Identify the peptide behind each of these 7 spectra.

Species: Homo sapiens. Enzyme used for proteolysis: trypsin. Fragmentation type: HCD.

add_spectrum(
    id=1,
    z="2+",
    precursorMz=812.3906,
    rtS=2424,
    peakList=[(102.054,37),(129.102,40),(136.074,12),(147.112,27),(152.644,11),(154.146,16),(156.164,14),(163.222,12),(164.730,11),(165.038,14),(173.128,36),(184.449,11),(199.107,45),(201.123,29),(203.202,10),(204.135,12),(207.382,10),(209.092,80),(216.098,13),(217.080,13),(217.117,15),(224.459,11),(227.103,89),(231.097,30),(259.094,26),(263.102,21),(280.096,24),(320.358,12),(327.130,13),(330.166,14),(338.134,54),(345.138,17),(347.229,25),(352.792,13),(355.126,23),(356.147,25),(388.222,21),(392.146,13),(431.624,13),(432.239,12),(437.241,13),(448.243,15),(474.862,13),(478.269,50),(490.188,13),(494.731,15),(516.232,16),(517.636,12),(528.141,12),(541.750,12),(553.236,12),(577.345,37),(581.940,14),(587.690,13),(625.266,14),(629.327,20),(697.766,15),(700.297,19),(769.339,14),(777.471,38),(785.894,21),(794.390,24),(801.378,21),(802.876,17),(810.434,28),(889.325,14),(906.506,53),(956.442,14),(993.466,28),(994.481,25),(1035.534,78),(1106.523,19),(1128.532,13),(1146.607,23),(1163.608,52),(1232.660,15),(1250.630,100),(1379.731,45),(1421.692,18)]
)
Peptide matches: {"(ac)-TTESQEETVVMSLK": 0.99}
Modified residues: acetylation on the N-terminus
Error: -2.6 ppm
Source protein: Caldesmon (CALD1, Q05682)
Measured neutral mass: 1622.767 Da
Order not shown by the fragments: T1-E3, E7-V9, S12-L13
Peak assignments:
102.054  imm E
129.102  y_1-H2O
147.112  y_1
217.117  a_2
227.103  b_2-H2O
327.130  internal-ESQ-H2O
330.166  internal-ETV
345.138  internal-ESQ
347.229  y_3
356.147  b_3-H2O
478.269  y_4
577.345  y_5
906.506  y_8
1035.534  y_9
1163.608  y_10
1250.630  y_11

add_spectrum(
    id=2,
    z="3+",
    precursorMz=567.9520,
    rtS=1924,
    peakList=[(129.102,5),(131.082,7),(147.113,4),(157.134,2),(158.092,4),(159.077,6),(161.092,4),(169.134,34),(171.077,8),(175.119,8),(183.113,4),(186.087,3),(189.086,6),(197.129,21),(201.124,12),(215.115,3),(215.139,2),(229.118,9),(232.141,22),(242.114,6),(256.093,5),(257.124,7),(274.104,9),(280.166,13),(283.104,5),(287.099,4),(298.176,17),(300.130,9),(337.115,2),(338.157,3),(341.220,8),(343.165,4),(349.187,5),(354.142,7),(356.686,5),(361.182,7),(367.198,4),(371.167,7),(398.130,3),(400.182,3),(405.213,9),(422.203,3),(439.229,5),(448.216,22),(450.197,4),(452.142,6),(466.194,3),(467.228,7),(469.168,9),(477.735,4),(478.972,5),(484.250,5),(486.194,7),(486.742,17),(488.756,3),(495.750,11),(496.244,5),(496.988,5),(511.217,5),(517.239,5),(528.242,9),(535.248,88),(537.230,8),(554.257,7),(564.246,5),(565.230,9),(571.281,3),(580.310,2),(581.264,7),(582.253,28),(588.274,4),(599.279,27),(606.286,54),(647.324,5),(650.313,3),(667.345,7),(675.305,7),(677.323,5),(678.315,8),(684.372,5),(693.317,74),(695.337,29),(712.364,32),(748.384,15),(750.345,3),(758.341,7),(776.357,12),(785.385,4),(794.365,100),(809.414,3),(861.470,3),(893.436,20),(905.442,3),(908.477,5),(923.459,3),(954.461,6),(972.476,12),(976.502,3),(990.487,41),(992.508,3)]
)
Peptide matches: {"LDNGQALPVTSASSEGR": 0.99}
Modified residues: none
Error: +0.7 ppm
Source protein: Solute carrier family 13 member 2 (SLC13A2, Q13183)
Measured neutral mass: 1700.834 Da
Order not shown by the fragments: L1-D2
Peak assignments:
131.082  internal-SA-CO
158.092  y_1-NH3
159.077  internal-SA
161.092  internal-TS-CO
169.134  internal-PV-CO
171.077  internal-TS-H2O
175.119  y_1
186.087  internal-GQ
189.086  internal-TS
197.129  internal-PV
201.124  a_2
215.115  y_2-NH3
229.118  b_2
232.141  y_2
256.093  internal-SEG-H2O
257.124  internal-GQA
274.104  internal-SEG
280.166  internal-PVT-H2O
287.099  internal-DNG
298.176  internal-PVT
300.130  internal-NGQ
338.157  y_7-H2O^2+
343.165  b_3
361.182  y_3
371.167  internal-NGQA
400.182  b_4
448.216  y_4
486.742  y_10-H2O^2+
495.750  y_10^2+
511.217  b_5-NH3
517.239  y_5-H2O
528.242  b_5
535.248  y_5
571.281  a_6
581.264  b_6-H2O
582.253  b_6-NH3
588.274  y_6-H2O
599.279  b_6
606.286  y_6
675.305  y_7-H2O
684.372  a_7
693.317  y_7
695.337  b_7-NH3
712.364  b_7
776.357  y_8-H2O
794.365  y_8
809.414  b_8
893.436  y_9
908.477  b_9
972.476  y_10-H2O
990.487  y_10
992.508  b_10-NH3

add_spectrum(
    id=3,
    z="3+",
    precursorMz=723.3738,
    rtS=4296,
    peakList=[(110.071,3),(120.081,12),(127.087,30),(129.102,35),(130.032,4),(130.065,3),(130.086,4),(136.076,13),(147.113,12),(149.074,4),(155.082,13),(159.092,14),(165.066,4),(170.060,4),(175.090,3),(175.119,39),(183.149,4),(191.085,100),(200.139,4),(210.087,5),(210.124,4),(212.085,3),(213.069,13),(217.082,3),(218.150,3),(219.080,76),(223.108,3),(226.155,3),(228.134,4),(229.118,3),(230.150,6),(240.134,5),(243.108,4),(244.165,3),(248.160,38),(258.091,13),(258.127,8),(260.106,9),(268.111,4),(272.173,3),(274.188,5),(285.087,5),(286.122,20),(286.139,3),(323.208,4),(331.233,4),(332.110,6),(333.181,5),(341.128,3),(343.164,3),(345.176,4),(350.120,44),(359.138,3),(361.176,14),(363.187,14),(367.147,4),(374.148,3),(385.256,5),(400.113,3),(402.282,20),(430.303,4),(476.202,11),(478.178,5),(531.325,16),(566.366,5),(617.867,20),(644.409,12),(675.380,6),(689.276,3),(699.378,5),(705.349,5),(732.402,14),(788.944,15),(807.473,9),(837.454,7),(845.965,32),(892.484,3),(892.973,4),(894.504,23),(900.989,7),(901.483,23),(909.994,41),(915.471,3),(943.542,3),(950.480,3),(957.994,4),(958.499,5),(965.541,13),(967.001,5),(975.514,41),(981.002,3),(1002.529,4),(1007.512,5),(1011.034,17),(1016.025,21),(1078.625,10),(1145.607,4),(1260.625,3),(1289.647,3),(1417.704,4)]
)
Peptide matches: {"M(ox)AMQNLNDRLASYLEKVR": 0.99}
Modified residues: oxidation on M1
Error: +5.4 ppm
Source protein: Keratin, type I cytoskeletal 20 (KRT20, P35900)
Measured neutral mass: 2167.100 Da
Order not shown by the fragments: none
Peak assignments:
136.076  imm Y
155.082  b_2-CH4SO
175.119  y_1
191.085  a_2
200.139  internal-NL-CO
219.080  b_2
228.134  internal-NL
243.108  internal-QN
260.106  internal-MQ
274.188  y_2
286.122  b_3-CH4SO
332.110  b_3-H2O
343.164  internal-LND
350.120  b_3
374.148  internal-MQN
385.256  y_3-NH3
402.282  y_3
478.178  b_4
531.325  y_4
617.867  y_10^2+
644.409  y_5
675.380  y_11^2+
732.402  y_12^2+
788.944  y_13^2+
807.473  y_6
837.454  y_14-NH3^2+
845.965  y_14^2+
894.504  y_7
900.989  y_15-H2O^2+
901.483  y_15-NH3^2+
909.994  y_15^2+
965.541  y_8
967.001  y_16-NH3^2+
975.514  y_16^2+
1002.529  y_17-NH3^2+
1011.034  y_17^2+
1078.625  y_9

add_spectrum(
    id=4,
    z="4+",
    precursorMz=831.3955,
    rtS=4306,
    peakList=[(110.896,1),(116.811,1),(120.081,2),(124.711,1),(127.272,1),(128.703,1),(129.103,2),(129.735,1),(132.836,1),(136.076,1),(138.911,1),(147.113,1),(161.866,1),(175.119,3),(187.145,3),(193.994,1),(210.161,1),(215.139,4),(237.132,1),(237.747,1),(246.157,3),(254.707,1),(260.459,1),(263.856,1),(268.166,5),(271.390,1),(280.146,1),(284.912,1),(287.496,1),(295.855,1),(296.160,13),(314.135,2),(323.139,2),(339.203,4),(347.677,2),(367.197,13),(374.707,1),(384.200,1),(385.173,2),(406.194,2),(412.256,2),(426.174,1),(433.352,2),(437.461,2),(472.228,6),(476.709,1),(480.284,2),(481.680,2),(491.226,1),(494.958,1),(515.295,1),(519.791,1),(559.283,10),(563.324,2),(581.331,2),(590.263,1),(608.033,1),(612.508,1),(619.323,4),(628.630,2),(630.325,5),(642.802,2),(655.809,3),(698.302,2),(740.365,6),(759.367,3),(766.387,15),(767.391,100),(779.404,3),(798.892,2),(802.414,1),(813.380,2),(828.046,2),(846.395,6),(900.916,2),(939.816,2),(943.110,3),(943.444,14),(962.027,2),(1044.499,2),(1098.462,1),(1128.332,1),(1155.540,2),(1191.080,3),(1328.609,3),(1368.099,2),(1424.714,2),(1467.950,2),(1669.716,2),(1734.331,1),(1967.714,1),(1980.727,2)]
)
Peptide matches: {"(pyro)-QLAALTLEDEEEVKKEADPGETPSEAPSEAR": 0.90}
Modified residues: cyclisation to pyroglutamate on the N-terminus
Error: -6.2 ppm
Source protein: 1-phosphatidylinositol 4,5-bisphosphate phosphodiesterase beta-1 (PLCB1, Q9NQ66)
Measured neutral mass: 3321.553 Da
Order not shown by the fragments: Q1-A3, L7-E21, P27-E29
Peak assignments:
175.119  y_1
246.157  y_2
268.166  a_3
280.146  y_5^2+
296.160  b_3
314.135  internal-PSE
339.203  a_4
367.197  b_4
385.173  internal-PGET
472.228  y_9^2+
480.284  b_5
559.283  y_5
563.324  b_6-H2O
581.331  b_6
630.325  y_6
759.367  y_7
846.395  y_8
943.444  y_9
1044.499  y_10
1155.540  y_11-H2O

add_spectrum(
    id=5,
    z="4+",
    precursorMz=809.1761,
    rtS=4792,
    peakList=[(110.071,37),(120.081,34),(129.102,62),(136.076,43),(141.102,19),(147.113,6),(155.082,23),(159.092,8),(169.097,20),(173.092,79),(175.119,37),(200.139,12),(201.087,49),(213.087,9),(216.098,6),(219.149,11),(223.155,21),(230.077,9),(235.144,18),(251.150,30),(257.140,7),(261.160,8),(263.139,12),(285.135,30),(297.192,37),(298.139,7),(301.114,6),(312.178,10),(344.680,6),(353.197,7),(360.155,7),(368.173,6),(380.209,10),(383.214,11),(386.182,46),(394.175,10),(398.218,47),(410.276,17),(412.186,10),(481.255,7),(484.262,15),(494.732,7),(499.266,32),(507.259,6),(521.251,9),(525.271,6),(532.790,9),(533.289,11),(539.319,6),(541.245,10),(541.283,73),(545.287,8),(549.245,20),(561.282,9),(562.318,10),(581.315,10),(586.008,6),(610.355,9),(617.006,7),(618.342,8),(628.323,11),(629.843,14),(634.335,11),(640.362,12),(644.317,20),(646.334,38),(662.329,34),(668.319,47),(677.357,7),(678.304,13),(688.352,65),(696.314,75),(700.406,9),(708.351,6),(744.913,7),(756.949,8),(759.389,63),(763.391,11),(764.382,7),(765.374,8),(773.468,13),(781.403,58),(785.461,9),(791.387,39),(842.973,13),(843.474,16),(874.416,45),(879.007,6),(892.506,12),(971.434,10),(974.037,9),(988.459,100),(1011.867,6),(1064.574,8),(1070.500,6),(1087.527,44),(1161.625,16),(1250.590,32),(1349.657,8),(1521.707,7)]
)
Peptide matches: {"AEPAKIEAFRASLSKLGDVYVNDAFGTAHR": 0.99}
Modified residues: none
Error: +3.8 ppm
Source protein: Phosphoglycerate kinase 1 (PGK1, P00558)
Measured neutral mass: 3232.675 Da
Order not shown by the fragments: A1-E2, A4-I6, E7-L16, G17-D18
Peak assignments:
110.071  imm H
120.081  imm F
136.076  imm Y
173.092  a_2
175.119  y_1
201.087  b_2
297.192  internal-PAK
298.139  b_3
301.114  internal-NDA
312.178  y_2
344.680  y_6^2+
383.214  y_3
410.276  internal-PAKI
484.262  y_4
494.732  y_9^2+
539.319  internal-PAKIE
541.283  y_5
610.355  b_6
688.352  y_6
759.389  y_7
874.416  y_8
971.434  y_9-NH3
988.459  y_9
1011.867  y_28^3+
1070.500  y_10-NH3
1087.527  y_10
1250.590  y_11
1349.657  y_12
1521.707  y_14

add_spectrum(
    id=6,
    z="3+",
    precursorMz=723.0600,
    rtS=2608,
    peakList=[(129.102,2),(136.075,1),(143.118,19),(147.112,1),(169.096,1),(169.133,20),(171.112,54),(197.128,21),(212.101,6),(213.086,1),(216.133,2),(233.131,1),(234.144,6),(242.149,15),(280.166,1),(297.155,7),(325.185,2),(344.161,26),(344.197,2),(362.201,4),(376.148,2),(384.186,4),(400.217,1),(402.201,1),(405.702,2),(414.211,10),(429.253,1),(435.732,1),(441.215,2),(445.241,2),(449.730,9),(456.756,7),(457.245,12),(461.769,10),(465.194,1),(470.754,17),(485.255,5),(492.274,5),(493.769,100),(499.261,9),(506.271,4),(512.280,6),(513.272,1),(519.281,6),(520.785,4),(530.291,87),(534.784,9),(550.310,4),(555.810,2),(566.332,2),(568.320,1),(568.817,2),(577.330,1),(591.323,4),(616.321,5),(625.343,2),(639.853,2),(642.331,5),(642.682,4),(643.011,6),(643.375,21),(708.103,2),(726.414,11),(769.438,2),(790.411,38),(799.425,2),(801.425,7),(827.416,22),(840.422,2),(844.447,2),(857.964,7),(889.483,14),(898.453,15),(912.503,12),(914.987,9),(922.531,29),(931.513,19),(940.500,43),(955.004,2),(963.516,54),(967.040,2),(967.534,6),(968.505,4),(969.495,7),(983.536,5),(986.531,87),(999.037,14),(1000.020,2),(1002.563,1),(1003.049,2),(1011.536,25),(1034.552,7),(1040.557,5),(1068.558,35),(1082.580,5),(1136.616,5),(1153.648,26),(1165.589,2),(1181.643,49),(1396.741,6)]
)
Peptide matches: {"VAAPNLSRMGAIPVM(ox)IPAQSK": 0.99}
Modified residues: oxidation on M15
Error: -3.3 ppm
Source protein: Coxsackievirus and adenovirus receptor (CXADR, P78310)
Measured neutral mass: 2166.158 Da
Order not shown by the fragments: S7-M9, P17-A18
Peak assignments:
129.102  y_1-H2O
143.118  a_2
147.112  y_1
169.096  internal-AP
169.133  internal-PV-CO
171.112  b_2
197.128  internal-PV
212.101  internal-PN
216.133  y_2-H2O
234.144  y_2
242.149  b_3
297.155  internal-PAQ
325.185  internal-PNL
344.161  internal-PVM(ox)
362.201  y_3
384.186  internal-PAQS
445.241  y_8^2+
457.245  internal-IPVM(ox)
461.769  y_9-CH4SO^2+
470.754  b_9^2+
485.255  y_9-NH3^2+
493.769  y_9^2+
499.261  b_10^2+
512.280  y_5-H2O
530.291  y_5
534.784  b_11^2+
550.310  y_10^2+
566.332  b_6
568.320  internal-PNLSR
591.323  b_12^2+
639.853  b_13^2+
642.682  y_18^3+
643.011  y_18^3+ iso1
643.375  y_6
726.414  y_7-CH4SO
790.411  y_7
801.425  y_15^2+
857.964  y_16^2+
889.483  y_8
912.503  a_9
914.987  y_17^2+
922.531  y_9-CH4SO
931.513  y_18-CH4SO^2+
940.500  b_9
955.004  y_18-NH3^2+
963.516  y_18^2+
967.040  y_19-CH4SO^2+
969.495  y_9-NH3
986.531  y_9
999.037  y_19^2+
1034.552  y_20^2+
1040.557  a_11
1068.558  b_11
1082.580  y_10-NH3
1153.648  a_12
1181.643  b_12

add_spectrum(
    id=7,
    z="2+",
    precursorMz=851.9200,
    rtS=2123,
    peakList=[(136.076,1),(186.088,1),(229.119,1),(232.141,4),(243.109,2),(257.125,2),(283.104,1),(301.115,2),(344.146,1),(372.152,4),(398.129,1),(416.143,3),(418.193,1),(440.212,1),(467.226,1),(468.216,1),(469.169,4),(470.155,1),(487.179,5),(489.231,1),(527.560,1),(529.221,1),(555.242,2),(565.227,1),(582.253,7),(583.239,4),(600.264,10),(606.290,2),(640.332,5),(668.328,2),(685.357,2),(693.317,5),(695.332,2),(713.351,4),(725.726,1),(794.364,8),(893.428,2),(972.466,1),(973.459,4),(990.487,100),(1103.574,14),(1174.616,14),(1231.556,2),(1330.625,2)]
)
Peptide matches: {"LDN(deam)GQALPVTSASSEGR": 0.99}
Modified residues: deamidation on N3
Error: +5.0 ppm
Source protein: Solute carrier family 13 member 2 (SLC13A2, Q13183)
Measured neutral mass: 1701.825 Da
Order not shown by the fragments: L1-D2, G4-Q5, A12-E15, G16-R17
Peak assignments:
186.088  internal-GQ
229.119  b_2
232.141  y_2
257.125  internal-GQA
301.115  internal-N(deam)GQ
344.146  b_3
372.152  internal-N(deam)GQA
416.143  internal-DN(deam)GQ
529.221  b_5
582.253  b_6-H2O
583.239  b_6-NH3
600.264  b_6
606.290  y_6
685.357  a_7
693.317  y_7
695.332  b_7-H2O
713.351  b_7
794.364  y_8
893.428  y_9
972.466  y_10-H2O
973.459  y_10-NH3
990.487  y_10
1103.574  y_11
1174.616  y_12